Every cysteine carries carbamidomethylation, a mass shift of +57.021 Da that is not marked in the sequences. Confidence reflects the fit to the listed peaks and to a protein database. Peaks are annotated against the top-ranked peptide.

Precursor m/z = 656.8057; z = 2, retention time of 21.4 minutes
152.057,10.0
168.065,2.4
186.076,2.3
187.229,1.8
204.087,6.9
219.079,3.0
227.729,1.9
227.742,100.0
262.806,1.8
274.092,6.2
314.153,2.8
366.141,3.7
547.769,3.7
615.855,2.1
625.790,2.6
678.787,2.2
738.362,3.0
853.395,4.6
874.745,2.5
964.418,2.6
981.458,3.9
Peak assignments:
853.395 → y9
547.769 → y11^2
219.079 → b2
738.362 → y8
314.153 → b3-H2O
964.418 → y10-NH3
Sequence: MSLQDTSGSATSK
Certainty: fairly high
Other possibilities: none
PTMs: none; Mass error: -0.6 ppm; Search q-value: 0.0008; Observed mass: 1311.597 Da; Residues whose order the peaks leave open: M1-S2, L3-Q4, T6-K13

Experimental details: Proteins were digested with trypsin. Method used for fragmentation: HCD.